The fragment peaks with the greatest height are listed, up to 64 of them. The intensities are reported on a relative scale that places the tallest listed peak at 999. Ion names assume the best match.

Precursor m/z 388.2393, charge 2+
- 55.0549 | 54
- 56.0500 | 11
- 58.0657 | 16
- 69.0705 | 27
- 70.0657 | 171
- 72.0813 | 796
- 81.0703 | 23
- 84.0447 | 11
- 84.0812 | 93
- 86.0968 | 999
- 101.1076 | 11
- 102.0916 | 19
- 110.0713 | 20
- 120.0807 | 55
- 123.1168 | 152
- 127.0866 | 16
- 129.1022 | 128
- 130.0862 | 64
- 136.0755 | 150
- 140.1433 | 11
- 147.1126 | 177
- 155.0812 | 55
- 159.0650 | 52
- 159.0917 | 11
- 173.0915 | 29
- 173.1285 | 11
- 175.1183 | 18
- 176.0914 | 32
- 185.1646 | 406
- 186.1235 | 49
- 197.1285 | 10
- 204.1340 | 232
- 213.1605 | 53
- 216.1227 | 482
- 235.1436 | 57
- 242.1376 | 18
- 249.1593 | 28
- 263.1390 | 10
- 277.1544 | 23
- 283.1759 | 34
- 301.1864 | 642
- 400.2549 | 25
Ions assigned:
147.1126	y1
204.1340	y2
301.1864	y3
400.2549	y4
213.1605	b2
129.1022	y1-H2O
130.0862	y1-NH3
186.1235	y2-H2O
283.1759	y3-H2O
185.1646	a2
127.0866	internal PG-CO
155.0812	internal PG
197.1285	internal VP
235.1436	internal YV-CO
249.1593	internal IY-CO
263.1390	internal YV
277.1544	internal IY
70.0657	immonium P
72.0813	immonium V
84.0812	immonium K-NH3
86.0968	immonium L/I
101.1076	immonium K
136.0755	immonium Y
Likeliest peptide: VIYVPGK (confidence 0.98)
Chemical formula: C38H62N8O9
Theoretical neutral mass: 774.4640 Da
Error: +0.1 ppm
Neutral mass: 774.464 Da

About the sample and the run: Proteins were subjected to digestion with trypsin. Method used for fragmentation: HCD.